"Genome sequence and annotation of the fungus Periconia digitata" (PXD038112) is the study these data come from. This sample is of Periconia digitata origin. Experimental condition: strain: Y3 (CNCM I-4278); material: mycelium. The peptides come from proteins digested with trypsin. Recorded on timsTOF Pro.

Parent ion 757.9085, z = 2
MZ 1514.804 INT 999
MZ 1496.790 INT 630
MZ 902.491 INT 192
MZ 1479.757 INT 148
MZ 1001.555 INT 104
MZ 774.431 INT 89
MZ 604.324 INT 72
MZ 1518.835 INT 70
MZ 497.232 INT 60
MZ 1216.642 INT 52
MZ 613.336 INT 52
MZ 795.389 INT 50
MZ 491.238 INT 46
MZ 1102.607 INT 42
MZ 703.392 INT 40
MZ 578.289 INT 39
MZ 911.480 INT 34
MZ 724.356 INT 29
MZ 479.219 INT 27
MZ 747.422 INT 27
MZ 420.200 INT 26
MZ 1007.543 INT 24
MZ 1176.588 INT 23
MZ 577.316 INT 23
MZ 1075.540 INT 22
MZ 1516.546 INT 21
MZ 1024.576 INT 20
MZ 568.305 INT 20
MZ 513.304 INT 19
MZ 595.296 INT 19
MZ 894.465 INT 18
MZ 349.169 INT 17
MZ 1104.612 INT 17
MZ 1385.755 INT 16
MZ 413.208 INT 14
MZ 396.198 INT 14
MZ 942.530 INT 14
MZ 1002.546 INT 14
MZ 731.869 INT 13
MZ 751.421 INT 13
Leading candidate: QGLNTVQAVIAASDK, almost certain
Explained intensity: 62%
From protein: Probable aspartate--tRNA ligase, cytoplasmic (PDIGIT_LOCUS10912, A0A9W4UML4)
Protein positions: 181-195
Order taken from the database: Q1-L3, S13-K15
Peak labels:
| m/z | ion |
|---|---|
| 349.169 | y3+ |
| 420.200 | y4+ |
| 491.238 | y5+ |
| 604.324 | y6+ |
| 703.392 | y7+ |
| 774.431 | y8+ |
| 902.491 | y9+ |
| 1001.555 | y10+ |
| 1102.607 | y11+ |
| 1216.642 | y12+ |
| 413.208 | b4+ |
| 613.336 | b6+ |
| 911.480 | b9+ |
| 1024.576 | b10+ |
| 497.232 | b5-NH3+ |
| 724.356 | b7-NH3+ |
| 795.389 | b8-NH3+ |
| 894.465 | b9-NH3+ |
| 1007.543 | b10-NH3+ |
| 1514.804 | prec+ |